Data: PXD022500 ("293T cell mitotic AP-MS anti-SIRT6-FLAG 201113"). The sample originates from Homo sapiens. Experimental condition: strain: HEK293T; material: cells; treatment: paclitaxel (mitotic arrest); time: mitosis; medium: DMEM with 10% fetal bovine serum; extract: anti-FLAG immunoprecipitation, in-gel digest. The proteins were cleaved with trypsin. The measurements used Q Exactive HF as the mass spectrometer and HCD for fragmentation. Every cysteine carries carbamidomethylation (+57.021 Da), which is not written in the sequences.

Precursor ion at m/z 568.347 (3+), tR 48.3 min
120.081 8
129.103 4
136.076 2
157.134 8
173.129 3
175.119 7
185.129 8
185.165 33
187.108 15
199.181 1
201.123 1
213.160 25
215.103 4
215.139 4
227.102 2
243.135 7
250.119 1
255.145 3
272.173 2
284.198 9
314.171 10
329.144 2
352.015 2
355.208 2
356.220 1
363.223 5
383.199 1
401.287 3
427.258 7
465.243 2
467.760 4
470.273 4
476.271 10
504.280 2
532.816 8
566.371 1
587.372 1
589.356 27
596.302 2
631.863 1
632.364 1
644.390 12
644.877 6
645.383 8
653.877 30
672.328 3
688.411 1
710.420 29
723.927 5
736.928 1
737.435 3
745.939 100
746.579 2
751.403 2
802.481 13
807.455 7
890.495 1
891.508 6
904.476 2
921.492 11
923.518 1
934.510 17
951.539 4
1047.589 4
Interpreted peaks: 175.119 y1 +R; 272.173 y2 +P; 470.273 y4 +PT; 363.223 y6^2+ +RV; 951.539 y8 +PE; 476.271 y8^2+; 532.816 y9^2+ +L; 589.356 y10^2+ +I; 653.877 y11^2+ +E; 710.420 y12^2+ +L; 745.939 y13^2+ +A; 802.481 y14^2+ +L; 213.160 b2 +VL; 284.198 b3 +A; 255.145 y2-NH3; 355.208 y3-H2O; 934.510 y8-NH3; 467.760 y8-NH3^2+; 1047.589 y9-NH3; 644.877 y11-H2O^2+; 736.928 y13-H2O^2+; 185.165 a2; 157.134 int. LA-CO; 185.129 int. LA; 215.139 int. LE-CO; 227.102 int. PE; 243.135 int. LE; 314.171 int. ALE; 356.220 int. LEI; 427.258 int. LALE; 645.383 y11-H2O^2+ 13C
Proposed sequence: VLALEILPERVPTPR [firm]
Mods: none | Formula: C78H135N21O21 | Calculated mass: 1702.0141 Da | Share of listed intensity explained: 78% | Bonds covered: 11 of 14 | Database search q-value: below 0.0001 | Precursor neutral mass: 1702.019 Da | Residues the ladder does not order: P8-E9, R10-V11, P12-T13